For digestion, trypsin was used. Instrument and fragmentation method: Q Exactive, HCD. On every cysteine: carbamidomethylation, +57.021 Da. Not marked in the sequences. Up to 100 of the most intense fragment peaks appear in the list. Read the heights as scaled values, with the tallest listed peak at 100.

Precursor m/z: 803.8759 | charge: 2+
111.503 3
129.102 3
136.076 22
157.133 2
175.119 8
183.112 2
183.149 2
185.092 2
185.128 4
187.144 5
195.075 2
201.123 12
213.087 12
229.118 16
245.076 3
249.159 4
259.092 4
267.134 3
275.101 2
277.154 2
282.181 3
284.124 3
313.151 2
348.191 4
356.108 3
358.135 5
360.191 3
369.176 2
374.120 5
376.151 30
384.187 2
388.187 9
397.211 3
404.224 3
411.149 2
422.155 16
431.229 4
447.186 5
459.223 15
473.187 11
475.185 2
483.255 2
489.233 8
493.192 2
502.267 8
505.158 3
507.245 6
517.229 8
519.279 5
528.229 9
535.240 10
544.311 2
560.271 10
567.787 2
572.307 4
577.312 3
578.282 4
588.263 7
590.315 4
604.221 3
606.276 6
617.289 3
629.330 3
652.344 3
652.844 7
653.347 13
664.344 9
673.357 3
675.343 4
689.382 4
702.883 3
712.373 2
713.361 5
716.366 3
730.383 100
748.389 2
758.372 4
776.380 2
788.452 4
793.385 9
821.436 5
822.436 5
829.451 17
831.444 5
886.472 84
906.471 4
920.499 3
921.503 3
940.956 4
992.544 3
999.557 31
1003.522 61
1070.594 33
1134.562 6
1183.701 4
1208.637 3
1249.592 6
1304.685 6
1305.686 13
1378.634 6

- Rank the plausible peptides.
  * VEEDMPIESGMLTR | confident, 99%

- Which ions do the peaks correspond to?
  y1+: 175.119
a2+: 201.123
b2+: 229.118
internal EED-H2O: 356.108
internal EED: 374.120
b4+: 473.187
y9++: 502.267
internal EEDM: 505.158
y10++: 567.787
y5+: 577.312
y6+: 664.344
y7+: 793.385
y8+: 906.471
y9+: 1003.522
y10+: 1134.562
y11+: 1249.592
y12+: 1378.634

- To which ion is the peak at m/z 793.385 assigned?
  For m/z 793.385, the assignment is y7+: the last 7 residues (ESGMLTR), charge 1+.

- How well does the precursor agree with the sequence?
  The calculated m/z equals 803.8762; accordingly, the error equals -0.4 ppm.

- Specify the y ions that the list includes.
  y1, y5, y6, y7, y8, y9, y10, y11 and y12.

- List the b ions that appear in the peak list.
  b2 and b4.